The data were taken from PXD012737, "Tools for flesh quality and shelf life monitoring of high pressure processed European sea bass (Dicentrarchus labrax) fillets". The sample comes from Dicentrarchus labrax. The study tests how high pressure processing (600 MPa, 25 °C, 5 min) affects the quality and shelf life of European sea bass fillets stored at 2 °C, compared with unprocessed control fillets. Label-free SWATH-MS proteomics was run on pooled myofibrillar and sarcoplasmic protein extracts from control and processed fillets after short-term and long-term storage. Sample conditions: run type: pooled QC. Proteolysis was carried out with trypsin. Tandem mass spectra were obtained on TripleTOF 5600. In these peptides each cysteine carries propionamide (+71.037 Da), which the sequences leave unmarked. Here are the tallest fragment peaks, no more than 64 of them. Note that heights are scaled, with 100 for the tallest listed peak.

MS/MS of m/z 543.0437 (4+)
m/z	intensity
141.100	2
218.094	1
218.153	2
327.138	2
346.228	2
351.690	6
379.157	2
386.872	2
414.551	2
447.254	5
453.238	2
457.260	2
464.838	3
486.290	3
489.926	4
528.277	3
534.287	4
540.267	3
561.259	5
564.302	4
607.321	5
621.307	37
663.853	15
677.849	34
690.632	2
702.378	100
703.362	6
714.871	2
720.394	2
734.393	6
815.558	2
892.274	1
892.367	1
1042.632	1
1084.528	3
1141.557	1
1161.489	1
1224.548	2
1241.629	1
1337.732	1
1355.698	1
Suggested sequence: LWRDGRGASQNIIPASTGAAK
Confidence: 90%
PTMs: none
Formula: C93H153N31O29
Monoisotopic mass: 2168.1450 Da
Error: +0.3 ppm
Share of listed intensity explained: 70%
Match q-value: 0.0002
Neutral mass: 2168.146 Da
Residues the ladder does not order: L1-N11, P14-A15, T17-A19, A20-K21
Ion assignments: 218.153 = y2, 351.690 = y8(2+), 447.254 = y5, 489.926 = b13(3+), 534.287 = y6, 621.307 = b11(2+), 677.849 = b12(2+), 702.378 = y8, 734.393 = b13(2+), 1241.629 = b11